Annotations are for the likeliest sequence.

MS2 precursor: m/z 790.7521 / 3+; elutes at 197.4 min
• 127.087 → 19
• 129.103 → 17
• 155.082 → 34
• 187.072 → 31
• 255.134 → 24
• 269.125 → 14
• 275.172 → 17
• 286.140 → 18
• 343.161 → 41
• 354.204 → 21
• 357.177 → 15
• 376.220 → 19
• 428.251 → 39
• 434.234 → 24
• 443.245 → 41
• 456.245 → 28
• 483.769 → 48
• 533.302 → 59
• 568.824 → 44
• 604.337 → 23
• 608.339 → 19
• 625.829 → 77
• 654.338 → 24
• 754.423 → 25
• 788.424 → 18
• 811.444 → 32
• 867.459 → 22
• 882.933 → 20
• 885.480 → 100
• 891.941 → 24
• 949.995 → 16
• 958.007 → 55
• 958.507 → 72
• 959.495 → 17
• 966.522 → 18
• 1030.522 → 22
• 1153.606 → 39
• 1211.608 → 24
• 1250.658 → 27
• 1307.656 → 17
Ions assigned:
mz,ion
275.172,y3
376.220,y4
788.424,y9
885.480,y10
443.245,y10^2+
1153.606,y13
1250.658,y14
625.829,y14^2+
654.338,y15^2+
958.007,y22^2+
187.072,b2
286.140,b3
343.161,b4
456.245,b5
867.459,b10
129.103,y1-18
434.234,y10-18^2+
428.251,a5
127.087,int PG-28
155.082,int PG
269.125,int PGN
958.507,y22^2+ isotope
Best candidate: GEVGLPGLSGPVGPPGNPGANGLTGAK
ID confidence: very likely, 90%
Molecular formula: C103H168N30O34
Backbone bonds with an ion: 12 of 26
Organism: Homo sapiens
Neutral mass: 2369.234 Da

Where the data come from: The biological source of the sample is Homo sapiens. The sample: material: cells; extract: HLA class I bound peptides (immunoprecipitation); fraction: SCX fraction 1. Fragmentation used: HCD.